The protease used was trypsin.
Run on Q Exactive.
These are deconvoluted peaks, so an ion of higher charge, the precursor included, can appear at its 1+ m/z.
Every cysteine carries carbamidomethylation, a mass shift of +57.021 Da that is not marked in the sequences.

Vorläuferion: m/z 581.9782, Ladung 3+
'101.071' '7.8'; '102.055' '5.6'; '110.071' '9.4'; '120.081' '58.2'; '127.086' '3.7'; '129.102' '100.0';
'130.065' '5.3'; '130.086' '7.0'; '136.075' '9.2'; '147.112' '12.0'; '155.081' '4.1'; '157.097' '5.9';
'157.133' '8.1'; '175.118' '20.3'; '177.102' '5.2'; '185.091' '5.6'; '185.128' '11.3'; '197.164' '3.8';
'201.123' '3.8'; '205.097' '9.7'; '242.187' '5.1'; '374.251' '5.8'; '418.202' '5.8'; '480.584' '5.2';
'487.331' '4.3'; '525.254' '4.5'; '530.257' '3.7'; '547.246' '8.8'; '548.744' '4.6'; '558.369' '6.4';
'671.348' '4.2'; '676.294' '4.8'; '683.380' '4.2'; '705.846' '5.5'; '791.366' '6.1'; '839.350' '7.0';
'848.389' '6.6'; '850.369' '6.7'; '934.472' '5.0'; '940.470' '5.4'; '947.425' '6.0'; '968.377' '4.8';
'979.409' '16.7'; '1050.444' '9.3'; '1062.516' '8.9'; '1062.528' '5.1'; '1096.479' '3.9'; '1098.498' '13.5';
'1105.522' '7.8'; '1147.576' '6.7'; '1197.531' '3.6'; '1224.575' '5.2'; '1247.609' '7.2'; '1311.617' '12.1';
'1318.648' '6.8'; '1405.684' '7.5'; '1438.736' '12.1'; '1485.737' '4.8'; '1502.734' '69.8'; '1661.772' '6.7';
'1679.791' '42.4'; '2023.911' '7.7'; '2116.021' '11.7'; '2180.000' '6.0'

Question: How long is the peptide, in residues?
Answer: Residues: 17.

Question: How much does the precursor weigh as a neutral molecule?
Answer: The value is 1742.913 Da, the product of (m/z − 1.00728) and 3.

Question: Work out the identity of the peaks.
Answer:
mz,ion
175.12,y1+ +R
374.25,y3+ +AK
487.33,y4+ +L
558.37,y5+ +A
934.47,y8+ +NDM(+15.99)
1062.53,y10+ +GA
1247.61,y12+ +GQ
1318.65,y13+ +A
1405.68,y14+ +S
1502.73,y15+ +P
242.19,b2+ +KL
1438.74,y15-CH4SO+
101.07,imm Q

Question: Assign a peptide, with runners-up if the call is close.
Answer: KLPSAGQGANDM(+15.99)ALAKR (prob. 99%)

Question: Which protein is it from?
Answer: Cytospin-A (SPECC1L, Q69YQ0), residues 137 to 153.

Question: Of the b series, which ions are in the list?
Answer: b2.

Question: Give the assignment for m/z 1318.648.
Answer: m/z 1318.648 is y13+: the last 13 residues (AGQGANDMALAKR), charge 1+.